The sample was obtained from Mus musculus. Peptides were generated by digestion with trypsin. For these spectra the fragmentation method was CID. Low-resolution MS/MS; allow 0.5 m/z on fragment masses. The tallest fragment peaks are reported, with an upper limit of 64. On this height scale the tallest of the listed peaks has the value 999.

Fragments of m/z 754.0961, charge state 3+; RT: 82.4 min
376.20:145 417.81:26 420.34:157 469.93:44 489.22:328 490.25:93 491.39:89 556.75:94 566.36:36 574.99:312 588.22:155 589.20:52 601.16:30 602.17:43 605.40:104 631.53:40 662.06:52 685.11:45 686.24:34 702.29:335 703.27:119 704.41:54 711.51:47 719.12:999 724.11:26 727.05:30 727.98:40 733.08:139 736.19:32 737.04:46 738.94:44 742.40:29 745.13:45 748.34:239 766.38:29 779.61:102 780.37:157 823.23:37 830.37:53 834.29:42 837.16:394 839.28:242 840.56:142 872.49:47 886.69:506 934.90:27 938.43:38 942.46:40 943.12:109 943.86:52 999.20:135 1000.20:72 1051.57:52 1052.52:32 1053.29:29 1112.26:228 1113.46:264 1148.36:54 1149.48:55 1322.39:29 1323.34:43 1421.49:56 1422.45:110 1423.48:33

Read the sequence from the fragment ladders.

Precursor (3+) at m/z 754.0961: neutral mass 2259.266 Da.

y series, reading in from the C-terminus, initial value water plus a proton (19.018):
y1 376.20: +357.18 = K(+229.16)
y2 489.22: +113.02 = L/I
y3 588.22: +99.00 = V
y4 702.29: +114.07 = N
y5 839.28: +136.99 = H
y6 938.43: +99.15 = V
y7 1051.57: +113.14 = L/I
Interval from the last y ion to the full peptide (MH+): 1208.70 = unidentified residues

The b-ion series, read from the N-terminus, with a start of 1.007 (one proton):
b? 602.17: +601.16 = a mass that would fit W + W, after taking off the terminal +229.16
b? 999.20: +397.03 = unidentified residues
b? 1112.26: +113.06 = L/I
b? 1322.39: +210.13 = possibly L/I + P
b? 1421.49: +99.10 = V

b 1112.26 plus y 1051.57 differs from the neutral mass plus two protons by 97.45 = P

Combined: [601.16 Da][397.03 Da]LPLVHNVLK[TMT6plex]. These steps give only the mass of each gap. L stands for leucine or isoleucine, which have the same mass.

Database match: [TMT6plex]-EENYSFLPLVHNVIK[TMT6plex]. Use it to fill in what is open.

The gap of 601.16 is [TMT6plex]-EEN, calculated 601.291.
The gap of 397.03 is YSF, calculated 397.164.
Peptide mass: 2259.267 Da (calculated).

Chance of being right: 0.99
Annotation:
376.20	y1
420.34	y5++
489.22	y2
490.25	y2 13C
556.75	b7++
574.99	y8++
588.22	y3
589.20	y3 13C
602.17	b3
605.40	b8++
631.53	y9++
702.29	y4
703.27	y4 13C
780.37	b11++
834.29	b5-H2O
837.16	b12++
839.28	y5
886.69	y13++ or b13++
938.43	y6
943.12	b14++
999.20	b6
1000.20	b6 13C
1051.57	y7
1052.52	y7 13C
1112.26	b7
1322.39	b9
1421.49	b10